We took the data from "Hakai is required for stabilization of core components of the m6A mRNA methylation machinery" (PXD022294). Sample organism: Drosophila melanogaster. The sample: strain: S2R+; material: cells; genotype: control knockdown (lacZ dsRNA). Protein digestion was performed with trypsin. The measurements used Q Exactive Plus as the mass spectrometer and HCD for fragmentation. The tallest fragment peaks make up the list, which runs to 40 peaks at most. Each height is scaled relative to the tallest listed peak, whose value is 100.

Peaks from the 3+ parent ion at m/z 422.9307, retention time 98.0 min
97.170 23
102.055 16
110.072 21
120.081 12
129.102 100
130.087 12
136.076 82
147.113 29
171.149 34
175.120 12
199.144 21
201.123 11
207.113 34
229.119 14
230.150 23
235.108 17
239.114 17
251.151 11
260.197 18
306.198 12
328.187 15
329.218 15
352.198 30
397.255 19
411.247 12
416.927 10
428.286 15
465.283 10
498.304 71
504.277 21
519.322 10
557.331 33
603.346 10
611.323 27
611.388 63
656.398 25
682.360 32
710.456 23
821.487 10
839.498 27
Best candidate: TKVVEVLTHIK
Probability correct: 0.99
Mods: none
Molecular formula: C58H103N15O16
Theoretical neutral mass: 1265.7707 Da
Error: -0.4 ppm
Intensity explained: 73%
Bonds covered: 9 of 10
Source protein: Proteasome-associated protein ECM29 homolog (CG8858, Q9V677)
Organism: Drosophila melanogaster
Measured neutral mass: 1265.770 Da
Fragment ions: 102.055 [Imm-E], 110.072 [Imm-H], 129.102 [y1-H2O], 130.087 [y1-NH3], 147.113 [y1], 171.149 [int VV-CO], 199.144 [int VV], 201.123 [int VE-CO], 229.119 [int VE], 230.150 [b2], 239.114 [int TH], 251.151 [int HI], 260.197 [y2], 306.198 [y5^2], 328.187 [int VVE], 329.218 [b3], 352.198 [int LTH], 397.255 [y3], 411.247 [y7-H2O^2], 416.927 [p-H2O^3], 428.286 [b4], 465.283 [int LTHI], 498.304 [y4], 519.322 [y9^2], 557.331 [b5], 611.388 [y5], 656.398 [b6], 710.456 [y6], 821.487 [y7-H2O], 839.498 [y7]